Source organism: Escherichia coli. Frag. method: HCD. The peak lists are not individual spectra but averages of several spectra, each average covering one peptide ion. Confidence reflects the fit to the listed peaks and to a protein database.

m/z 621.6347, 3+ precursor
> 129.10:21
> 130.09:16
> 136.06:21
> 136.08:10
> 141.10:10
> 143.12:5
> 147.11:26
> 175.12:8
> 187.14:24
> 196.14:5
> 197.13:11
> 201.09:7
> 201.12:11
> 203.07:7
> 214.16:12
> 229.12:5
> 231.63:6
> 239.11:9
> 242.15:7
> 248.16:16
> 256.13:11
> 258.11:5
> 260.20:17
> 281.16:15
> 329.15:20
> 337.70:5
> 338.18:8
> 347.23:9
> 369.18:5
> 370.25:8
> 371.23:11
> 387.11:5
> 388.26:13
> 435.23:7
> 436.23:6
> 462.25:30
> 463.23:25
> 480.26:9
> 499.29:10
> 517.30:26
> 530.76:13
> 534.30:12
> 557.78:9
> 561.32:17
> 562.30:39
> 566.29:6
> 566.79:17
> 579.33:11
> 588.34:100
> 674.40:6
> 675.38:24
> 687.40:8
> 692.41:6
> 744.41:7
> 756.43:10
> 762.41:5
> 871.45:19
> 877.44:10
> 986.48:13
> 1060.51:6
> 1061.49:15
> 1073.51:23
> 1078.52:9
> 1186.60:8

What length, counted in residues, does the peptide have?
A total of 16 residues.

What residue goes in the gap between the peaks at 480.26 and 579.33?
Gap: 99.07 | Match: valine (V) | Residue mass: 99.07

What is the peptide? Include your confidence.
QLTHVLSDDS[Phospho]VAEQLK (high, 99%)

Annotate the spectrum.
129.10 y1-H2O
130.09 y1-NH3
147.11 y1
201.09 AE internal
201.12 LS internal
203.07 SD internal
214.16 a2
231.63 b4-H2O²⁺
239.11 TH internal
242.15 b2
258.11 EQ internal
260.20 y2
281.16 b5-H2O²⁺
329.15 AEQ internal
337.70 b6-H2O²⁺
338.18 THV internal
370.25 y3-H2O
371.23 y3-NH3
388.26 y3
436.23 y8-H3PO4²⁺
462.25 b4-H2O
463.23 b4-NH3
480.26 b4
499.29 y4-H2O
517.30 y4
561.32 b5-H2O
562.30 b5-NH3
579.33 b5
588.34 y5
674.40 b6-H2O
675.38 b6-NH3
687.40 y6
692.41 b6
756.43 y7-H3PO4
762.41 b7-NH3
871.45 y8-H3PO4
877.44 b8-NH3
986.48 y9-H3PO4
1073.51 y10-H3PO4
1078.52 b10-H3PO4
1186.60 y11-H3PO4

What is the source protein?
Multiphosphoryl transfer protein (fruB, P69811), residues 112 to 127.

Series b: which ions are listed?
b2, b4, b5 and b6.